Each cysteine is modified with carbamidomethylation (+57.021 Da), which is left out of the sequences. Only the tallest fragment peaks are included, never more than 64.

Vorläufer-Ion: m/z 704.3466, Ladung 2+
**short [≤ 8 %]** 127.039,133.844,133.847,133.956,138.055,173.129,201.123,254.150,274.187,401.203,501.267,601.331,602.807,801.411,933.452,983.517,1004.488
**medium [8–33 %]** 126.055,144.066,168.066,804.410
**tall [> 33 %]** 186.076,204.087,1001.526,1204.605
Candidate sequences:
#1 LS[HexNAc]AEPT[HexNAc]EVR [40%]
#2 other [60%]
Neutral mass: 1406.679 Da
Peak assignments:
274.187 y2
804.410 y5
933.452 y6
1004.488 y7

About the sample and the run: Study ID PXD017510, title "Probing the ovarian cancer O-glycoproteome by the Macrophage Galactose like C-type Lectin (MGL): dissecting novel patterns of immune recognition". Sample species: Homo sapiens. Cell lysate or neuraminidase-treated conditioned medium digested with trypsin, C18 cleanup, neuraminidase, VVA lectin weak affinity chromatography enrichment of Tn glycopeptides, StageTip desalting; nanoLC Orbitrap Fusion with top-5 HCD and ETD fragmentation. Recorded for this sample: strain: OVCAR-3; material: secretome (conditioned culture medium); genotype: COSMC knockout (SimpleCell); medium: RPMI 1640 with 10% fetal calf serum; health: ovarian cancer; extract: VVA lectin weak affinity chromatography Tn-glycopeptide enrichment. The protein sample was treated with trypsin for digestion. Fragmentation was carried out by HCD, with Orbitrap Fusion as the instrument.